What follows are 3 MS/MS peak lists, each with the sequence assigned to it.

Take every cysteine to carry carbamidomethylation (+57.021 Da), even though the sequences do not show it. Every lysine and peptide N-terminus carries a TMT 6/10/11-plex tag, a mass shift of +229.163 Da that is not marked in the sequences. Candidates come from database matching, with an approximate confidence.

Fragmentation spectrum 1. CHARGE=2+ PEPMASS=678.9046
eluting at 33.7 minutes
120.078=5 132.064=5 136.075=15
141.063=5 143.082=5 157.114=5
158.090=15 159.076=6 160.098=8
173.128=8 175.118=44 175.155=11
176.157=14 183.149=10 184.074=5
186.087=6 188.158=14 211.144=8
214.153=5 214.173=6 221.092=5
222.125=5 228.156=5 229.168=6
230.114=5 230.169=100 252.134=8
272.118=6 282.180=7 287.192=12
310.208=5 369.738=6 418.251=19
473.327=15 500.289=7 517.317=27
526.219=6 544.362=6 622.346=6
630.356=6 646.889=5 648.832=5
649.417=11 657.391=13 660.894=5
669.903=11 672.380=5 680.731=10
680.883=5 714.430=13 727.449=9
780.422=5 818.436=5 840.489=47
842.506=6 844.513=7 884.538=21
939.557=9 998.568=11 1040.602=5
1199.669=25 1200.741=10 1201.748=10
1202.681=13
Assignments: y1-NH3 (158.090) | y1 (175.118) | intact tag (230.169) | internal-PIA (282.180) | b2 (418.251) | b3 (517.317) | y6 (630.356) | p-H2O^2+ (669.903) | b5 (727.449) | y8 (840.489) | y9 (939.557) | b8 (998.568) | y10 (1040.602)
Ranked matches:
1. STVPIAAEALR, almost certain

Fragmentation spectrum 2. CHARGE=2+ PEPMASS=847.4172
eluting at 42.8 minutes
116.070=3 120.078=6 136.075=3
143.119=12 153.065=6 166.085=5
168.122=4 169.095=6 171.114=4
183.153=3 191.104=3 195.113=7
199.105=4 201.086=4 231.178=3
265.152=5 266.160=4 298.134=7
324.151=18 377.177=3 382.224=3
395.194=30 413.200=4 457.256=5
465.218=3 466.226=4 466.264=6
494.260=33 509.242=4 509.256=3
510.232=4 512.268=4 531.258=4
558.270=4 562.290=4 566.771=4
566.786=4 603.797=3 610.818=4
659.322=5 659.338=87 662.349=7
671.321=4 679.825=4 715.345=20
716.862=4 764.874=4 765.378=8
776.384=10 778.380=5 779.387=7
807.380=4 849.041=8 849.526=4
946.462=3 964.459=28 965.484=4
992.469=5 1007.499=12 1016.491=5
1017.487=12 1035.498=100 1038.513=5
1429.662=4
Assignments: F immonium (120.078) | internal-AV-CO (143.119) | y1 (166.085) | internal-AP (169.095) | internal-AV (171.114) | internal-PP (195.113) | internal-EA (201.086) | y2 (265.152) | internal-APPE (395.194) | internal-PPEAV (494.260) | y5 (562.290) | y6 (659.338) | b5 (776.384) | b7-H2O (946.462) | b7 (964.459) | a8 (1007.499) | b8-H2O (1017.487) | b8 (1035.498) | b12 (1429.662)
Ranked matches:
1. ASCIDSTAPPEAVF, highly likely

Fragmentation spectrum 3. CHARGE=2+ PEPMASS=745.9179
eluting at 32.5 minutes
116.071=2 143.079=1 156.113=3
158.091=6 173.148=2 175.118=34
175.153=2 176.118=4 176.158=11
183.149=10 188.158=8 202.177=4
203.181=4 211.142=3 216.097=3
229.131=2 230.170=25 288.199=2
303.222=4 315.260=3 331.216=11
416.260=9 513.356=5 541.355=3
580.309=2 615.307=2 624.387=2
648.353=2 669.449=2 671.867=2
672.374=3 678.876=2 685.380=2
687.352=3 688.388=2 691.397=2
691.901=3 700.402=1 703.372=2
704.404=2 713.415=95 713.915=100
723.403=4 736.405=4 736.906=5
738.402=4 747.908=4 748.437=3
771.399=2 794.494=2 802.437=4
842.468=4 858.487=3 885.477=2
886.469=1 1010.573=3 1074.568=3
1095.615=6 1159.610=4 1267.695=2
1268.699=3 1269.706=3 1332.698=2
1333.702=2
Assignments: y1-NH3 (158.091) | y1 (175.118) | y2-NH3 (229.131) | intact tag (230.170) | a1 (303.222) | b1 (331.216) | y4 (416.260) | a3 (513.356) | b3 (541.355) | y11^2+ (580.309) | y6-NH3 (615.307) | b4-CH4SO (624.387) | b4 (688.388) | y7 (703.372) | p-CH4SO^2+ (713.415) | p-CH4SO^2+ 13C (713.915) | p-H2O^2+ (736.405) | p-NH3^2+ (736.906) | b6-CH4SO (794.494) | y8 (802.437) | b6 (858.487) | y9-CH4SO (885.477) | b8-CH4SO (1010.573) | b8 (1074.568) | y11-CH4SO (1095.615) | y11 (1159.610)
Ranked matches:
1. TPIM(+15.99)VATDVAAR via the M+1 peak, almost certain

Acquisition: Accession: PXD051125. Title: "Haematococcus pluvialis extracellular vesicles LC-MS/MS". The study profiles the proteins of extracellular vesicles isolated from the culture medium of the microalga Haematococcus pluvialis at three growth stages (green vegetative motile, green nonmotile, red nonmotile cyst), grown under high light and sodium acetate stress. Two biological replicates per stage were TMT-labelled, pooled, and fractionated by HPLC before LC-MS/MS. Conditions of this sample: organism: Haematococcus pluvialis; material: extracellular vesicles from culture medium; treatment: high light (350 µmol/m2/s) and sodium acetate (45 mM) stress; extract: exosome protein extraction kit, tryptic peptides; method: TMT labelling, HPLC fractionation, LC-MS/MS. Protease used: trypsin.